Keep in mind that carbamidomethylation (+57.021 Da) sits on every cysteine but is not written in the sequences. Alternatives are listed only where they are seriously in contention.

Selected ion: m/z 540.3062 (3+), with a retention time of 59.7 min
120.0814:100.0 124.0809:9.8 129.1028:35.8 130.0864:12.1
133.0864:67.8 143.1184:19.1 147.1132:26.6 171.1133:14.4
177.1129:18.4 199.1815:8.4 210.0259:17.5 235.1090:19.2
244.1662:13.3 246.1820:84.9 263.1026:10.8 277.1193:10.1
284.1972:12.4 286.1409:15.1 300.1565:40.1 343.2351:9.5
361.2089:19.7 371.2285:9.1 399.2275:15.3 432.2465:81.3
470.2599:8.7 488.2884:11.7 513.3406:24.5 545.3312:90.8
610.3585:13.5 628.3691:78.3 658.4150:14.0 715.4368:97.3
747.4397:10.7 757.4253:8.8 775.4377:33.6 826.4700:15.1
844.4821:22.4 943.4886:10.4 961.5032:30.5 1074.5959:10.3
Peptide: KTIGLDFEGLIADVK
P(correct): 99%
Chemical formula: C74H123N17O23 | Precursor error: -0.6 ppm | Share of listed intensity explained: 86% | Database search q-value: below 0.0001 | Source protein: Aspartate aminotransferase (FUG_LOCUS296850, A0A4U9FAG3) | Protein positions: 177-191 | Observed mass: 1617.897 Da | Residues the ladder does not order: K1-I3, G4-L5
Assigned peaks: 120.0814 (F immonium); 715.4368 (y7); 545.3312 (y5); 246.1820 (y2); 432.2465 (y4); 628.3691 (b6); 300.1565 (int(EGL)); 129.1028 (y1-H2O); 775.4377 (b7); 961.5032 (b9); 147.1132 (y1); 513.3406 (b5); 844.4821 (y8); 361.2089 (y3); 235.1090 (int(DF-CO)); 143.1184 (int(IG-CO)); 399.2275 (int(IGLD)); 826.4700 (y8-H2O); 286.1409 (int(GLD)); 171.1133 (int(IG)); 658.4150 (y6); 610.3585 (b6-H2O); 284.1972 (int(IGL)); 130.0864 (y1-NH3); 263.1026 (int(DF)); 747.4397 (a7); 943.4886 (b9-H2O); 1074.5959 (b10); 277.1193 (int(FE)); 343.2351 (b3); 757.4253 (b7-H2O)

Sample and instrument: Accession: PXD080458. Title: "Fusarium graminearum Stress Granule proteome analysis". Derived from Fusarium graminearum. Sample details: extract: stress granule-enriched fraction. Digestion protease: trypsin. The data come from Q Exactive.